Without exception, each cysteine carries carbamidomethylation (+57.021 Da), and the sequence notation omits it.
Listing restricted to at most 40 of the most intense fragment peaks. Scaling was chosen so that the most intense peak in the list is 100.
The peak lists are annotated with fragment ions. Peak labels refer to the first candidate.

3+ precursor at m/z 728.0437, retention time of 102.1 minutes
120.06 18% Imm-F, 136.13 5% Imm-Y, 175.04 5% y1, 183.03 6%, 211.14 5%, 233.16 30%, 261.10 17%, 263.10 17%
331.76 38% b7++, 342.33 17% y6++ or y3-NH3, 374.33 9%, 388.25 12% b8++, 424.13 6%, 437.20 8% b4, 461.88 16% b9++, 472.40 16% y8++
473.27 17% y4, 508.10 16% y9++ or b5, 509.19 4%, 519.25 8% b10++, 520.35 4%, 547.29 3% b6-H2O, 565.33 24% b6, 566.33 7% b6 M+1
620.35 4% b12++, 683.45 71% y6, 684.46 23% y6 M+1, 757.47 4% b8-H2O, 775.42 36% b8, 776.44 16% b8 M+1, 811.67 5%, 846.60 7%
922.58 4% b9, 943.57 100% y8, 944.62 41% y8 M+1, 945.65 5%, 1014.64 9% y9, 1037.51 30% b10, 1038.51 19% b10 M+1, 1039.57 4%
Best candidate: HGLEAGPLFDMAPYPINAIR (very strong, 99%)
Calculated mass: 2181.1041 Da
Precursor mass error: +2.4 ppm
Intensity explained: 83%
Bond coverage: 11 of 19
Residues whose order the peaks leave open: H1-E4, A5-G6, P13-Y14, P15-I16, N17-I19

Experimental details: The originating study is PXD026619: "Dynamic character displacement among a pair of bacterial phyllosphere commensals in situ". The study covers Rhizobium sp. Leaf68 and Sphingomonas sp. Leaf257. Cell pellets lysed in urea with sonication, reduced, alkylated, trypsin digested, C18 desalted; analysed by nanoUPLC on Orbitrap Fusion Tribrid, 3% ACN/0.1% FA resolubilization. The protease here was trypsin. Data were collected with HCD fragmentation on Orbitrap Fusion. Fragments were measured at unit resolution, so match them within 0.5 m/z.